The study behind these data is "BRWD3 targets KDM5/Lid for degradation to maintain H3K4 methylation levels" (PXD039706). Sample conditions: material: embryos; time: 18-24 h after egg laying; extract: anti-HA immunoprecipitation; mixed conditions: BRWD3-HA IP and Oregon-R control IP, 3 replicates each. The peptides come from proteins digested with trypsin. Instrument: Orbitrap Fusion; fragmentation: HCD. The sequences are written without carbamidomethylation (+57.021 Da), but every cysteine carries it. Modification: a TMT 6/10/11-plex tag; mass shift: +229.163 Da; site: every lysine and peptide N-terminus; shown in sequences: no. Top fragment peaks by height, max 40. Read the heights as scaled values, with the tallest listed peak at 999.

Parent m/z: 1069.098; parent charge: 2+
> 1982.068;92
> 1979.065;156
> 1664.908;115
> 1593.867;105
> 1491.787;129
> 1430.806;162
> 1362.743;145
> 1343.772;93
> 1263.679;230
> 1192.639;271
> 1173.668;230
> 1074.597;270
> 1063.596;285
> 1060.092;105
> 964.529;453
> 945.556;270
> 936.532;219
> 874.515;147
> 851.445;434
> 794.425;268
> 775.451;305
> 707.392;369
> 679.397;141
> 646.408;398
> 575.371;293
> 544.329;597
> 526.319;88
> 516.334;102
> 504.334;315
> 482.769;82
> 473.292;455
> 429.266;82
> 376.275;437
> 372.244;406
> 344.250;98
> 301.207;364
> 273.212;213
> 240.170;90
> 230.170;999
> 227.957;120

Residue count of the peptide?
17 residues in total.

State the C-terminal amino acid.
Lysine, K.

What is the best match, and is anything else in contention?
1. AATAYSGIVEAVEAAQK [firm]

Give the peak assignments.
230.170 (intact tag) | 273.212 (a1) | 301.207 (b1) | 344.250 (a2) | 372.244 (b2) | 376.275 (y1) | 473.292 (b3) | 504.334 (y2) | 516.334 (a4) | 526.319 (b4-18) | 544.329 (b4) | 575.371 (y3) | 646.408 (y4) | 679.397 (a5) | 707.392 (b5) | 775.451 (y5) | 794.425 (b6) | 851.445 (b7) | 874.515 (y6) | 936.532 (a8) | 945.556 (y7) | 964.529 (b8) | 1060.092 (p-18(2+)) | 1063.596 (b9) | 1074.597 (y8) | 1173.668 (y9) | 1192.639 (b10) | 1263.679 (b11) | 1343.772 (y11) | 1362.743 (b12) | 1430.806 (y12) | 1491.787 (b13) | 1593.867 (y13) | 1664.908 (y14)

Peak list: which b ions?
b1, b2, b3, b4, b5, b6, b7, b8, b9, b10, b11, b12 and b13.

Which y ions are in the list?
y1, y2, y3, y4, y5, y6, y7, y8, y9, y11, y12, y13 and y14.

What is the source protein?
Laminin subunit alpha (LanA, Q00174), residues 2455 to 2471 (not unique: other genes encoding it, 1).